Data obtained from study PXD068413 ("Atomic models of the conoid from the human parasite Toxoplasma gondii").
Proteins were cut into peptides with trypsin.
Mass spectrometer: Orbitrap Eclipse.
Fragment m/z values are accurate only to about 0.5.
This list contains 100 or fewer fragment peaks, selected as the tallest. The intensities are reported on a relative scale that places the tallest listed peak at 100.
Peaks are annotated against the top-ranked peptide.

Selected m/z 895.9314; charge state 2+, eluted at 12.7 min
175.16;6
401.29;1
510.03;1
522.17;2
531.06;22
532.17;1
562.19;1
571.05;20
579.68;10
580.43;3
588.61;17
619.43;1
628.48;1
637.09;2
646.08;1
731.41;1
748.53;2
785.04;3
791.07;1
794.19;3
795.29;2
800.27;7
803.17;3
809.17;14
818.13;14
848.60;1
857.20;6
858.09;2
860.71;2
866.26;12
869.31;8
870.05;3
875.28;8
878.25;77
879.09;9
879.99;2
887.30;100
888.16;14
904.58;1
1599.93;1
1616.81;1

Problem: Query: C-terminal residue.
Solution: R (arginine).

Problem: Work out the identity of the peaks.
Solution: 175.16 y1 | 401.29 y3 | 748.53 y6 | 904.58 y7 | 531.06 y8++ | 588.61 y9++ | 803.17 y14++ | 571.05 b11++ | 1616.81 b15 | 809.17 b15++ | 579.68 y9-H2O++ | 637.09 y10-H2O++ | 794.19 y14-H2O++ | 869.31 b9-H2O

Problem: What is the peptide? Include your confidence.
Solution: GEGGAEDDRRPLHPER
Confidence in the match: near certain